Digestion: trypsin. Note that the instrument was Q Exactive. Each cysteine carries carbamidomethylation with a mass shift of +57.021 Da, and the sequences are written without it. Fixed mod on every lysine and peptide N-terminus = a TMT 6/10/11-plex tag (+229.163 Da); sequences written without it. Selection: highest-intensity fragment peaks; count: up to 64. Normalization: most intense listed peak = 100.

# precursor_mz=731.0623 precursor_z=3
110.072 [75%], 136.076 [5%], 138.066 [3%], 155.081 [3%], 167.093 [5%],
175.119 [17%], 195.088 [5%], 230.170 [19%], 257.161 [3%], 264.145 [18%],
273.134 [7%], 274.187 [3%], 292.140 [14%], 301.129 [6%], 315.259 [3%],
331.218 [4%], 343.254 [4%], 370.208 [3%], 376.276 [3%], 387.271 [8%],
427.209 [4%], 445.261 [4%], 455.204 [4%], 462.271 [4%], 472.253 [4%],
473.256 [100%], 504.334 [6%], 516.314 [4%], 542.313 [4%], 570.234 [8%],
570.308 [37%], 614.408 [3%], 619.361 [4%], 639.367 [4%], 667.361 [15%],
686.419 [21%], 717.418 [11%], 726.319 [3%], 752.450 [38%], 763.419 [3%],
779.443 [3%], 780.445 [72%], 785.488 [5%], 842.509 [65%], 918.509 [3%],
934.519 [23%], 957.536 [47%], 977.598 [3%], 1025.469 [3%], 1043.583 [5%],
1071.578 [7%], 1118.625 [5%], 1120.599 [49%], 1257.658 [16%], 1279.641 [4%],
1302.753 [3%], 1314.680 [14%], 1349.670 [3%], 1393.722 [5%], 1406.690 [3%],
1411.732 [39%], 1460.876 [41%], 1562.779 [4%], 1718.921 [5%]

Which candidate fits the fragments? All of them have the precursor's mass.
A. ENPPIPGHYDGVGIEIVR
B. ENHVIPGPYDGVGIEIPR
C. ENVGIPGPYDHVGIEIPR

A fits best. Looking at matched b and y ions, we get 22 for A, 3 for B and 3 for C.

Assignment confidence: secure, 99%
Annotated peaks: immonium H 110.072; immonium Y 136.076; int. PG 155.081; int. GH-CO 167.093; y1 175.119; int. GH 195.088; intact tag 230.170; y2-NH3 257.161; int. HY-CO 273.134; y2 274.187; int. PGH 292.140; int. HY 301.129; a1 331.218; y3 387.271; a2 445.261; int. PGHY 455.204; int. PPIPG 462.271; b2 473.256; y4 516.314; a3 542.313; int. PGHYD 570.234; b3 570.308; a4 639.367; b4 667.361; y6 686.419; a5 752.450; b5-NH3 763.419; b5 780.445; y7 785.488; y8 842.509; b7 934.519; y9 957.536; a8 1043.583; b8 1071.578; y10 1120.599; y11 1257.658; y12 1314.680; b10 1349.670; y13-H2O 1393.722; b11 1406.690; y13 1411.732; b13 1562.779; y16 1718.921